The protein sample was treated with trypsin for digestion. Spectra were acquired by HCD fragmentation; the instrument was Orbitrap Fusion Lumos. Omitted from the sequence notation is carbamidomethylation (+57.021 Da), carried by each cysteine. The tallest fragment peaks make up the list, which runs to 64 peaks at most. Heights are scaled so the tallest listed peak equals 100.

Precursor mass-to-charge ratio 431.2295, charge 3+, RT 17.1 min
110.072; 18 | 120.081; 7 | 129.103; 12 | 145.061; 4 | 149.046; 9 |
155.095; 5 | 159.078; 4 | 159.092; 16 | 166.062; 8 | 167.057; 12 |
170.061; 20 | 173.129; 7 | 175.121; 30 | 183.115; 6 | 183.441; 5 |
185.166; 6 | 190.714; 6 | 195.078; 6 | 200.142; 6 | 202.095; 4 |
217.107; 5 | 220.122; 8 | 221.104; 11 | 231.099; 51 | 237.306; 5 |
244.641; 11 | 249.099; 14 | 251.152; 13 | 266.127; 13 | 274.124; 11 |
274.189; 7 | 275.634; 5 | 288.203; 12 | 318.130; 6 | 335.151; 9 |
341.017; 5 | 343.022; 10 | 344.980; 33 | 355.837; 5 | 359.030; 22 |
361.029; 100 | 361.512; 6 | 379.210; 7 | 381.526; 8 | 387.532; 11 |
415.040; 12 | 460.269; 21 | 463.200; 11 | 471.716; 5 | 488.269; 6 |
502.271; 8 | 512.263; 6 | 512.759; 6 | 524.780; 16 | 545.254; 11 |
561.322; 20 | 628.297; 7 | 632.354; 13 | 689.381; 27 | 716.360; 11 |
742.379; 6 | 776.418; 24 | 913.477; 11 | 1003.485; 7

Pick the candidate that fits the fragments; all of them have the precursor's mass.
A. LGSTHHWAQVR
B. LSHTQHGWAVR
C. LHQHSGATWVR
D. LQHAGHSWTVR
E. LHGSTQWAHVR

LHQHSGATWVR, candidate C. Number of matched b and y ions: 2 for A, 3 for B, 10 for C, 5 for D and 3 for E.

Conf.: 99%
Ion assignments:
| m/z | ion |
|---|---|
| 110.07 | imm H |
| 159.09 | imm W |
| 175.12 | y1 |
| 251.15 | b2 |
| 274.19 | y2 |
| 379.21 | b3 |
| 460.27 | y3 |
| 512.26 | y9-H2O²⁺ |
| 512.76 | y9-NH3²⁺ |
| 561.32 | y4 |
| 632.35 | y5 |
| 689.38 | y6 |
| 776.42 | y7 |
| 913.48 | y8 |